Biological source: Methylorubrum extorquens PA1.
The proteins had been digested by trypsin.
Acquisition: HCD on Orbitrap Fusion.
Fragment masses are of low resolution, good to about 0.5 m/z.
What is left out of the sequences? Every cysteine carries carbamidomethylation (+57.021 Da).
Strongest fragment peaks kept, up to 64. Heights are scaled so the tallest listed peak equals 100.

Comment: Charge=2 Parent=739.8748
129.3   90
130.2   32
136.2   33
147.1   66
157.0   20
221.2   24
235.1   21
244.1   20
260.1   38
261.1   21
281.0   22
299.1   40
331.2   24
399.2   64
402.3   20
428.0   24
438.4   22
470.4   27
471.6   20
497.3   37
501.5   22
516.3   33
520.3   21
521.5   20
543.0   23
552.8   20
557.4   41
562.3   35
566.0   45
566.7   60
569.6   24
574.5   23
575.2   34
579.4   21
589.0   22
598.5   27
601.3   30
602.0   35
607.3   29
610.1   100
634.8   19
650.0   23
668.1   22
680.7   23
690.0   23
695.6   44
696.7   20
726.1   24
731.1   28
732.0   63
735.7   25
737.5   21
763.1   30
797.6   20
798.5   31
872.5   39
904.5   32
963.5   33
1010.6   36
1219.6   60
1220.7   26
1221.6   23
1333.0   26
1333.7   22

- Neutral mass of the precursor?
  1477.735 Da, found by subtracting 1.00728 from the m/z and multiplying the difference by 2.

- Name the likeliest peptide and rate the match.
  TCHAHPTLTEAIK (prob. 0.98)

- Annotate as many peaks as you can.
  y1 = 147.1, b2-H2O = 244.1, y2 = 260.1, y3 = 331.2, b3 = 399.2, b4 = 470.4, b5 = 607.3, prec-H2O++ = 731.1, y8 = 872.5, b11 = 1219.6, b11 M+1 = 1220.7

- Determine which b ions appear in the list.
  b3, b4, b5 and b11.

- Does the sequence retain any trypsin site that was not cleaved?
  Zero.